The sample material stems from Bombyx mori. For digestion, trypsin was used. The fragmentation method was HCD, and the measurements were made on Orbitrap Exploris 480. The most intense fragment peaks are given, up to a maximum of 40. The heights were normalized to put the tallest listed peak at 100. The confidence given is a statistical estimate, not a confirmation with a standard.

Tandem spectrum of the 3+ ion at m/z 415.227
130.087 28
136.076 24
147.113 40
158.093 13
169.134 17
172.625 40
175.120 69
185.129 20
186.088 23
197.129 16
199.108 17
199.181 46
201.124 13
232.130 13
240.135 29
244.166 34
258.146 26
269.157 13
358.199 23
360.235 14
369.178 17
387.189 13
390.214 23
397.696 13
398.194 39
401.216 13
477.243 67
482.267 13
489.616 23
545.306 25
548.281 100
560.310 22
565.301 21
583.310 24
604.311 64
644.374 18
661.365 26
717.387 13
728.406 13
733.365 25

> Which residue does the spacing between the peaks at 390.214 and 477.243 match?
The peaks are 87.029 apart, matching serine (S) with residue mass 87.032.

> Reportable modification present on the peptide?
No reportable modification.

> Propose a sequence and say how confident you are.
EKEPVIASTNR
Probability correct: 0.99

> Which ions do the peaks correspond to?
| m/z | ion |
|---|---|
| 548.281 | y5 |
| 175.120 | y1 |
| 477.243 | y4 |
| 240.135 | b2-H2O |
| 258.146 | b2 |
| 661.365 | y6 |
| 583.310 | b5 |
| 390.214 | y3 |
| 565.301 | b5-H2O |
| 369.178 | b3-H2O |
| 387.189 | b3 |
| 158.093 | y1-NH3 |

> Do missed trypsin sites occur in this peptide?
The enzyme failed to cut after K2, giving a count of 1.

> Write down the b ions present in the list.
b2, b3 and b5.